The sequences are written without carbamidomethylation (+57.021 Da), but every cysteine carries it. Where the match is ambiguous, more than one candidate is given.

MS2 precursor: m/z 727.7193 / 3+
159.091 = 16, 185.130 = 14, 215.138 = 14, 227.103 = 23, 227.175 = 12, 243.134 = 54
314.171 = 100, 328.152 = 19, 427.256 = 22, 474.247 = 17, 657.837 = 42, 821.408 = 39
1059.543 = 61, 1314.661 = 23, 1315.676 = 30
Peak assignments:
* 474.247 = y4
* 1059.543 = y10
* 1314.661 = y13 +PSA
* 657.837 = y13++
* 821.408 = y16++ +PET
* 243.134 = b2 +LE
* 314.171 = b3 +A
* 427.256 = b4 +I
* 215.138 = a2
* 185.130 = internal AI
* 227.103 = internal PE
* 227.175 = internal IL
* 328.152 = internal PET
* 1315.676 = y13 isotope
Candidate: LEAILPETPSAPASMAKPAMR (90%)
Chemical formula: C95H161N25O29S2
Calculated mass: 2180.1333 Da
Backbone bonds with an ion: 7 of 20
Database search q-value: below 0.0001
Protein match: Lysozyme (spmX, A0A0H3C9Y4)
Taxon: Caulobacter vibrioides
Neutral mass: 2180.136 Da

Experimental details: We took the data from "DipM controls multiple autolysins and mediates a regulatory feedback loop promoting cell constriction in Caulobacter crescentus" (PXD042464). The analysed material came from Caulobacter vibrioides. Sample conditions: strain: NA1000 derivative; material: cells; extract: anti-FLAG co-immunoprecipitation after formaldehyde crosslinking. Digest: trypsin. The fragmentation method was HCD, and the measurements were made on Q Exactive Plus.